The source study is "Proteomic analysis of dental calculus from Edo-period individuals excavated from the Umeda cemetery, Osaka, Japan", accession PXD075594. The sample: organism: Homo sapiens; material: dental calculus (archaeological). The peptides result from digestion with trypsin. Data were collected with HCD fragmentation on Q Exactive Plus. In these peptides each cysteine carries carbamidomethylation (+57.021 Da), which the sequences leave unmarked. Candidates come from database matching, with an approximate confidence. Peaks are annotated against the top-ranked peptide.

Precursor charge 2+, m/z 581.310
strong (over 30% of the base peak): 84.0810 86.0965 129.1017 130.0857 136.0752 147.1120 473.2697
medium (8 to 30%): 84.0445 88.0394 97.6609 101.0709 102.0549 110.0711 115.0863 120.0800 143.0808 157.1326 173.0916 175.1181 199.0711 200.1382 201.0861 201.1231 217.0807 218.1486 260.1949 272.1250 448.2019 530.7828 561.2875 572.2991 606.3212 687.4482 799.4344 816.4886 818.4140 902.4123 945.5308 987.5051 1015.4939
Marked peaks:
y1 +K 147.11
y2 +L 260.19
y6 687.45
y7 +E 816.49
y8 +E 945.53
y8 2+ 473.27
y9 2+ +D 530.78
b2 +TD 217.08
b8 902.41
b9 +L 1015.49
y1-H2O 129.10
y1-NH3 130.09
b2-H2O 199.07
a9 987.51
precursor-H2O 2+ 572.30
int(EA-CO) 173.09
int(EA) 201.09
int(SL) 201.12
immonium E-H2O 84.04
immonium K-NH3 84.08
immonium L/I 86.10
immonium D 88.04
immonium E 102.05
Top hit: TDEEARSLLK
Estimated confidence: secure, 99%
PTMs: none; Molecular formula: C48H84N14O19; Calculated monoisotopic mass: 1160.6037 Da; Share of listed intensity explained: 70%; Backbone bonds with an ion: 6 of 9; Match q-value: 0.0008; Stretches of unproven order: A5-L8